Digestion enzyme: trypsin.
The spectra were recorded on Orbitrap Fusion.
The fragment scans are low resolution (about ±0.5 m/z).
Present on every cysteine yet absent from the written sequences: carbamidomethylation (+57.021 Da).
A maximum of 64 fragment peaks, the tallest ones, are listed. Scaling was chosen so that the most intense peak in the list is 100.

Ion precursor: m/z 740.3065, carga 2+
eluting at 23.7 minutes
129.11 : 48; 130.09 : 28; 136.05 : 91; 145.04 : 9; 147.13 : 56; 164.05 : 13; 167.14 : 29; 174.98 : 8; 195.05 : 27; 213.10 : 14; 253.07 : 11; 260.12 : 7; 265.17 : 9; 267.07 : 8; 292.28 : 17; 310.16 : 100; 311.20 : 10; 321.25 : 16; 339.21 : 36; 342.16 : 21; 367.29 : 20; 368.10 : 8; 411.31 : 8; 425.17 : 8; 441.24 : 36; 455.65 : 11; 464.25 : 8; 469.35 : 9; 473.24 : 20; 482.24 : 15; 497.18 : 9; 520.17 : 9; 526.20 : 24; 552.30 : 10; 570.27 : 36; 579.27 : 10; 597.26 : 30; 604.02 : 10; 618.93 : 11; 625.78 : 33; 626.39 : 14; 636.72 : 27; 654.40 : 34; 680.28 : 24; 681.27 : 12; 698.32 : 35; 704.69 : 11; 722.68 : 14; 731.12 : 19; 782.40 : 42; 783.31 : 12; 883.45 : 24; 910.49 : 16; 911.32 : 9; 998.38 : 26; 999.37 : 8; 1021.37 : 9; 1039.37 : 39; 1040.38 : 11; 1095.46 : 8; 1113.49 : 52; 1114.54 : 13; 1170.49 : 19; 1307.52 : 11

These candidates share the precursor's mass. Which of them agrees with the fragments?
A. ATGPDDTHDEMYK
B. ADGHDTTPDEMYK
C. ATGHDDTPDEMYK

Candidate C.

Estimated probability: 99%
Peak assignments: 310.16: y(2); 136.05: imm. Y; 147.13: y(1); 1113.49: y(9); 129.11: y(1)-H2O; 782.40: y(6); 1039.37: b(10); 441.24: y(3); 570.27: y(4); 339.21: a(4); 698.32: b(7); 654.40: y(11)^2; 625.78: y(10)^2; 597.26: b(6); 998.38: y(8); 883.45: y(7); 680.28: b(7)-H2O; 367.29: b(4); 1170.49: b(11); 292.28: y(2)-H2O; 910.49: b(9); 482.24: b(5); 1114.54: y(9) isotope; 783.31: y(6) isotope; 681.27: b(7)-H2O isotope; 1307.52: y(11); 1040.38: b(10) isotope; 552.30: y(4)-H2O; 579.27: b(6)-H2O; 911.32: b(9) isotope; 1021.37: b(10)-H2O; 145.04: a(2); 464.25: b(5)-H2O; 999.37: y(8) isotope; 1095.46: y(9)-H2O